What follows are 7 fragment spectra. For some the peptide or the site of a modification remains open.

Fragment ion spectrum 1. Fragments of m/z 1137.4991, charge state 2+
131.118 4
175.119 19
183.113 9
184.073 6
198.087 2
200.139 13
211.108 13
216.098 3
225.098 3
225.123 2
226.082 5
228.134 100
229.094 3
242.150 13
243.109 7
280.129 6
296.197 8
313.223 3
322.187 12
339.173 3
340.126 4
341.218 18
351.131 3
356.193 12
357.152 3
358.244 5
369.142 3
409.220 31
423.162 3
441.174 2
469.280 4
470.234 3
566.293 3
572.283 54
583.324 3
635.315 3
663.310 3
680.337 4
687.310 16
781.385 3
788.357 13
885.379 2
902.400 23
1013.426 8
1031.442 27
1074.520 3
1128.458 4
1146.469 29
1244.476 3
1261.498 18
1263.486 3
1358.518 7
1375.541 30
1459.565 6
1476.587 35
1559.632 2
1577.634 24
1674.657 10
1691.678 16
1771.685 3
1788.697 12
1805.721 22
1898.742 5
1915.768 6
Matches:
- LNIQNNTTNDDENTDYSFR 0.99
Organism: Spodoptera frugiperda
Assigned peaks:
131.118 4 unassigned
175.119 19 y1+
183.113 9 unassigned
184.073 6 unassigned
198.087 2 internal NT-H2O
200.139 13 a2+
211.108 13 b2-NH3+
216.098 3 internal NT
225.098 3 unassigned
225.123 2 unassigned
226.082 5 unassigned
228.134 100 b2+
229.094 3 internal NN
242.150 13 internal IQ
243.109 7 internal QN
280.129 6 unassigned
296.197 8 unassigned
313.223 3 a3+
322.187 12 y2+
339.173 3 unassigned
340.126 4 unassigned
341.218 18 b3+
351.131 3 unassigned
356.193 12 internal NIQ
357.152 3 internal QNN
358.244 5 unassigned
369.142 3 unassigned
409.220 31 y3+
423.162 3 unassigned
441.174 2 unassigned
469.280 4 b4+
470.234 3 internal NIQN
566.293 3 b5-NH3+
572.283 54 y4+
583.324 3 b5+
635.315 3 unassigned
663.310 3 unassigned
680.337 4 b6-NH3+
687.310 16 y5+
781.385 3 b7-NH3+
788.357 13 y6+
885.379 2 y7-NH3+
902.400 23 y7+
1013.426 8 y8-H2O+
1031.442 27 y8+
1074.520 3 unassigned
1128.458 4 y9-H2O+
1146.469 29 y9+
1244.476 3 y10-NH3+
1261.498 18 y10+
1263.486 3 unassigned
1358.518 7 y11-NH3+
1375.541 30 y11+
1459.565 6 y12-NH3+
1476.587 35 y12+
1559.632 2 y13-H2O+
1577.634 24 y13+
1674.657 10 y14-NH3+
1691.678 16 y14+
1771.685 3 unassigned
1788.697 12 y15-NH3+
1805.721 22 y15+
1898.742 5 unassigned
1915.768 6 y16-H2O+

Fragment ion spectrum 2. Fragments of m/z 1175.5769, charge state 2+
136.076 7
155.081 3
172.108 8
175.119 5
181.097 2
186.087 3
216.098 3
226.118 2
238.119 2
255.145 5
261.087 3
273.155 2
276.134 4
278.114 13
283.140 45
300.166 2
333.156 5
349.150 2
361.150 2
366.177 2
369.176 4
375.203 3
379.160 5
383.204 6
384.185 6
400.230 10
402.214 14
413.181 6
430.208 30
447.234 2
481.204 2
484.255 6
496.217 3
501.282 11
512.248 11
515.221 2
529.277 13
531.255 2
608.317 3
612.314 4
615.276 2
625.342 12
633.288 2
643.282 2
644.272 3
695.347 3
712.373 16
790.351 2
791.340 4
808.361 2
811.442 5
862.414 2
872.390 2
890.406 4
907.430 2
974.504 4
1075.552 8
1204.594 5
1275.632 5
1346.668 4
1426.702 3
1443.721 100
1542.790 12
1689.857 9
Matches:
- YNTPGQFVPAAETYVSPQPQR 0.99
Organism: Spodoptera frugiperda
Assigned peaks:
136.076 7 Imm-Y
155.081 3 internal PG
172.108 8 unassigned
175.119 5 y1+
181.097 2 unassigned
186.087 3 internal GQ
216.098 3 internal NT
226.118 2 internal PQ
238.119 2 unassigned
255.145 5 unassigned
261.087 3 b2-NH3+
273.155 2 unassigned
276.134 4 internal QF
278.114 13 b2+
283.140 45 internal PGQ
300.166 2 unassigned
333.156 5 internal GQF
349.150 2 unassigned
361.150 2 b3-H2O+
366.177 2 unassigned
369.176 4 internal PAAE
375.203 3 internal QFV
379.160 5 b3+
383.204 6 y3-NH3+
384.185 6 internal TPGQ
400.230 10 y3+
402.214 14 unassigned
413.181 6 unassigned
430.208 30 internal PGQF
447.234 2 unassigned
481.204 2 unassigned
484.255 6 unassigned
496.217 3 unassigned
501.282 11 unassigned
512.248 11 unassigned
515.221 2 b5-H2O+
529.277 13 internal PGQFV
531.255 2 unassigned
608.317 3 y5-NH3+
612.314 4 unassigned
615.276 2 unassigned
625.342 12 y5+
633.288 2 internal PAAETY
643.282 2 b6-H2O+
644.272 3 b6-NH3+
695.347 3 y6-NH3+
712.373 16 y6+
790.351 2 b7-H2O+
791.340 4 b7-NH3+
808.361 2 b7+
811.442 5 y7+
862.414 2 unassigned
872.390 2 unassigned
890.406 4 b8-NH3+
907.430 2 b8+
974.504 4 y8+
1075.552 8 y9+
1204.594 5 y10+
1275.632 5 y11+
1346.668 4 y12+
1426.702 3 y13-NH3+
1443.721 100 y13+
1542.790 12 y14+
1689.857 9 y15+

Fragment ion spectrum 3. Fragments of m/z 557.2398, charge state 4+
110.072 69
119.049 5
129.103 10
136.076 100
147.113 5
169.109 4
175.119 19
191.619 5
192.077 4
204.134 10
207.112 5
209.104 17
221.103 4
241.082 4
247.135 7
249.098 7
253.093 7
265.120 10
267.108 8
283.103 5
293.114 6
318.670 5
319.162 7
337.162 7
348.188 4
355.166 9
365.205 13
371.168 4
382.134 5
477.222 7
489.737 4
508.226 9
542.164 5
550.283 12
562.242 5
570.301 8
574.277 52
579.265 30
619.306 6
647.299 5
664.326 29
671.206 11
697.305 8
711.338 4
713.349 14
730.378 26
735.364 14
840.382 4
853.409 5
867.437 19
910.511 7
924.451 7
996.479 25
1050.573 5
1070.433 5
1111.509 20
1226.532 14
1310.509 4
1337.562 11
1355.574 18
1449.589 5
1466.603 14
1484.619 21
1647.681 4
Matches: unassigned

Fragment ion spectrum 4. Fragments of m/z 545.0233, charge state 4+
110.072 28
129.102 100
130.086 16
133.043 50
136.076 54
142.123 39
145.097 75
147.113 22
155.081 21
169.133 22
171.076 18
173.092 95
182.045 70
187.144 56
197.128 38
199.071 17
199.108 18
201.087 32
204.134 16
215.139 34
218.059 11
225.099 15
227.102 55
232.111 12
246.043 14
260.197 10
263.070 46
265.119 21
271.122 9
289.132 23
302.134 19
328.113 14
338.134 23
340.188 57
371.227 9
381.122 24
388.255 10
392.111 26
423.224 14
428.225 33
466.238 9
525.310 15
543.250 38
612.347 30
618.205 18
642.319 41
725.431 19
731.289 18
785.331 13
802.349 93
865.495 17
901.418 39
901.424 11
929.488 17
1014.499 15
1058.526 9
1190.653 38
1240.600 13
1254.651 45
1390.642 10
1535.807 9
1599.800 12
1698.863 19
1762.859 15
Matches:
- ITAEYGC(cam)KPVEGM(ox)LSHQLK 0.99
Organism: Spodoptera frugiperda
Assigned peaks:
110.072 28 Imm-H
129.102 100 y1-H2O+
130.086 16 y1-NH3+
133.043 50 Imm-C(cam)
136.076 54 Imm-Y
142.123 39 unassigned
145.097 75 unassigned
147.113 22 y1+
155.081 21 unassigned
169.133 22 unassigned
171.076 18 unassigned
173.092 95 unassigned
182.045 70 unassigned
187.144 56 a2+
197.128 38 b2-H2O+
199.071 17 unassigned
199.108 18 unassigned
201.087 32 unassigned
204.134 16 unassigned
215.139 34 b2+
218.059 11 unassigned
225.099 15 unassigned
227.102 55 unassigned
232.111 12 unassigned
246.043 14 unassigned
260.197 10 y2+
263.070 46 unassigned
265.119 21 unassigned
271.122 9 unassigned
289.132 23 unassigned
302.134 19 internal TAE
328.113 14 unassigned
338.134 23 unassigned
340.188 57 unassigned
371.227 9 y3-NH3+
381.122 24 internal YGC(cam)
388.255 10 y3+
392.111 26 unassigned
423.224 14 unassigned
428.225 33 y7-NH3++
466.238 9 internal LSHQ
525.310 15 y4+
543.250 38 unassigned
612.347 30 y5+
618.205 18 unassigned
642.319 41 unassigned
725.431 19 y6+
731.289 18 unassigned
785.331 13 unassigned
802.349 93 unassigned
865.495 17 y8-CH4SO+
901.418 39 unassigned
901.424 11 unassigned
929.488 17 y8+
1014.499 15 unassigned
1058.526 9 y9+
1190.653 38 y11-CH4SO+
1240.600 13 unassigned
1254.651 45 y11+
1390.642 10 unassigned
1535.807 9 y14-CH4SO+
1599.800 12 y14+
1698.863 19 y15-CH4SO+
1762.859 15 y15+

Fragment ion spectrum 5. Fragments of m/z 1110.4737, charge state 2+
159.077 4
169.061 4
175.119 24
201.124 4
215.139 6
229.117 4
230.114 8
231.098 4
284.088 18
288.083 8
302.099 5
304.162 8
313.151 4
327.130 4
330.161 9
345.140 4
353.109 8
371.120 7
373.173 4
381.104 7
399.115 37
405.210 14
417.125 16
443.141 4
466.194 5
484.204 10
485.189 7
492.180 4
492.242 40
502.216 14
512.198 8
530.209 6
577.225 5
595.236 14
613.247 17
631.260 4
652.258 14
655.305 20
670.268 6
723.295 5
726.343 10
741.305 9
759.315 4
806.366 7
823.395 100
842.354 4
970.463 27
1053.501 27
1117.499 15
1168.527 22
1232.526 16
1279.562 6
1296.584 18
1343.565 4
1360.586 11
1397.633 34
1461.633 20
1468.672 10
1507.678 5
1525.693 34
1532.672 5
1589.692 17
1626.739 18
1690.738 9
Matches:
- EGDDLTGATQDM(ox)FPAYSTER 0.99
Assigned peaks:
159.077 4 a2+
169.061 4 b2-H2O+
175.119 24 y1+
201.124 4 internal DL-CO
215.139 6 internal LT
229.117 4 internal DL
230.114 8 internal TQ
231.098 4 internal TE
284.088 18 b3-H2O+
288.083 8 internal GDD
302.099 5 b3+
304.162 8 y2+
313.151 4 unassigned
327.130 4 internal TQD-H2O
330.161 9 unassigned
345.140 4 internal TQD
353.109 8 unassigned
371.120 7 unassigned
373.173 4 unassigned
381.104 7 unassigned
399.115 37 b4-H2O+
405.210 14 y3+
417.125 16 b4+
443.141 4 unassigned
466.194 5 unassigned
484.204 10 unassigned
485.189 7 unassigned
492.180 4 internal TQDM(ox)
492.242 40 y4+
502.216 14 a5+
512.198 8 b5-H2O+
530.209 6 b5+
577.225 5 unassigned
595.236 14 unassigned
613.247 17 b6-H2O+
631.260 4 b6+
652.258 14 unassigned
655.305 20 y5+
670.268 6 b7-H2O+
723.295 5 unassigned
726.343 10 y6+
741.305 9 b8-H2O+
759.315 4 b8+
806.366 7 y7-NH3+
823.395 100 y7+
842.354 4 b9-H2O+
970.463 27 y8+
1053.501 27 y9-CH4SO+
1117.499 15 y9+
1168.527 22 y10-CH4SO+
1232.526 16 y10+
1279.562 6 unassigned
1296.584 18 y11-CH4SO+
1343.565 4 y11-NH3+
1360.586 11 y11+
1397.633 34 y12-CH4SO+
1461.633 20 y12+
1468.672 10 y13-CH4SO+
1507.678 5 unassigned
1525.693 34 y14-CH4SO+
1532.672 5 y13+
1589.692 17 y14+
1626.739 18 y15-CH4SO+
1690.738 9 y15+

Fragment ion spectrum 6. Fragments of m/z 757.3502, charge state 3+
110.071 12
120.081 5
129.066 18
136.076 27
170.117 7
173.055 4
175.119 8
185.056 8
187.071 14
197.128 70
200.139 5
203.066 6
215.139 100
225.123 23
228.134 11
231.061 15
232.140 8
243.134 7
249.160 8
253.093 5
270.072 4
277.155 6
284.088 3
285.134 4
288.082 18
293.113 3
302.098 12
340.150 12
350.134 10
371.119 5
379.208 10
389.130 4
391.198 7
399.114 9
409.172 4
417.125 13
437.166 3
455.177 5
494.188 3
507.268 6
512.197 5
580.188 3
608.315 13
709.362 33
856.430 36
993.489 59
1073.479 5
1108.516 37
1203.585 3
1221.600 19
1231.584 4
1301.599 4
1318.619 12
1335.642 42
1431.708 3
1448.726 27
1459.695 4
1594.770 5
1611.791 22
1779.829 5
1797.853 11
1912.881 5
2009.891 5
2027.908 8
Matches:
- EIDDGEYLNLDHFTTQFGR 0.99
Assigned peaks:
110.071 12 Imm-H
120.081 5 Imm-F
129.066 18 unassigned
136.076 27 Imm-Y
170.117 7 unassigned
173.055 4 internal DG
175.119 8 y1+
185.056 8 unassigned
187.071 14 internal GE
197.128 70 unassigned
200.139 5 internal LN-CO
203.066 6 internal DD-CO
215.139 100 a2+
225.123 23 b2-H2O+
228.134 11 internal LN
231.061 15 internal DD
232.140 8 y2+
243.134 7 b2+
249.160 8 internal YL-CO
253.093 5 internal DH
270.072 4 unassigned
277.155 6 internal YL
284.088 3 internal DGE-H2O
285.134 4 internal HF
288.082 18 internal DDG
293.113 3 internal EY
302.098 12 internal DGE
340.150 12 b3-H2O+
350.134 10 internal GEY
371.119 5 unassigned
379.208 10 y3+
389.130 4 unassigned
391.198 7 internal YLN
399.114 9 unassigned
409.172 4 unassigned
417.125 13 internal DDGE
437.166 3 unassigned
455.177 5 b4-H2O+
494.188 3 unassigned
507.268 6 y4+
512.197 5 b5-H2O+
580.188 3 unassigned
608.315 13 y5+
709.362 33 y6+
856.430 36 y7+
993.489 59 y8+
1073.479 5 unassigned
1108.516 37 y9+
1203.585 3 y10-H2O+
1221.600 19 y10+
1231.584 4 unassigned
1301.599 4 unassigned
1318.619 12 y11-NH3+
1335.642 42 y11+
1431.708 3 y12-NH3+
1448.726 27 y12+
1459.695 4 unassigned
1594.770 5 y13-NH3+
1611.791 22 y13+
1779.829 5 y15-H2O+
1797.853 11 y15+
1912.881 5 y16+
2009.891 5 y17-H2O+
2027.908 8 y17+

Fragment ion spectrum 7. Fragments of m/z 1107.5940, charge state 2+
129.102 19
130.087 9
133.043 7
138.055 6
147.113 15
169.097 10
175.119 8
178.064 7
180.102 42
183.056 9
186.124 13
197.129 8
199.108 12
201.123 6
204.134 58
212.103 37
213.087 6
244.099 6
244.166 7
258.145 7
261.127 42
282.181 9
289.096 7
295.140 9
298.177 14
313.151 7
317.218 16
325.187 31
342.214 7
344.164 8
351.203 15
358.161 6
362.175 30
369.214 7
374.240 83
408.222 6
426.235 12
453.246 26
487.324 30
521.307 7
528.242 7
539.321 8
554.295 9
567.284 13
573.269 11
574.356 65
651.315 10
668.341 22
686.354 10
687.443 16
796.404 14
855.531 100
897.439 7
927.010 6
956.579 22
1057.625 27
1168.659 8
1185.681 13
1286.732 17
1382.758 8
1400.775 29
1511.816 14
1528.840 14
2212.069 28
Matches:
- IM(ox)TPNLQNTQTTPALSIGIGK 0.99
Assigned peaks:
129.102 19 y1-H2O+
130.087 9 y1-NH3+
133.043 7 unassigned
138.055 6 unassigned
147.113 15 y1+
169.097 10 internal PA
175.119 8 unassigned
178.064 7 unassigned
180.102 42 unassigned
183.056 9 unassigned
186.124 13 y2-H2O+
197.129 8 b2-CH4SO+
199.108 12 internal TP
201.123 6 internal LS
204.134 58 y2+
212.103 37 internal PN
213.087 6 unassigned
244.099 6 unassigned
244.166 7 unassigned
258.145 7 internal SIG
261.127 42 b2+
282.181 9 internal PAL
289.096 7 unassigned
295.140 9 internal TPN-H2O
298.177 14 b3-CH4SO+
313.151 7 internal TPN
317.218 16 y3+
325.187 31 internal PNL
342.214 7 unassigned
344.164 8 b3-H2O+
351.203 15 unassigned
358.161 6 unassigned
362.175 30 b3+
369.214 7 internal PALS
374.240 83 y4+
408.222 6 unassigned
426.235 12 internal TPNL
453.246 26 internal PNLQ
487.324 30 y5+
521.307 7 unassigned
528.242 7 unassigned
539.321 8 internal PALSIG
554.295 9 unassigned
567.284 13 unassigned
573.269 11 b5+
574.356 65 y6+
651.315 10 unassigned
668.341 22 b6-H2O+
686.354 10 b6+
687.443 16 y7+
796.404 14 b7-H2O+
855.531 100 y9+
897.439 7 unassigned
927.010 6 y18++
956.579 22 y10+
1057.625 27 y11+
1168.659 8 y12-NH3+
1185.681 13 y12+
1286.732 17 y13+
1382.758 8 y14-H2O+
1400.775 29 y14+
1511.816 14 y15-NH3+
1528.840 14 y15+
2212.069 28 unassigned

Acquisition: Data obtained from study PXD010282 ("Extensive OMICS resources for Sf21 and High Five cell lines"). Species in the dataset: Spodoptera frugiperda and Trichoplusia ni. The digest was prepared with trypsin. The peak lists were processed by MaxQuant, which moves fragments of known charge to their 1+ m/z.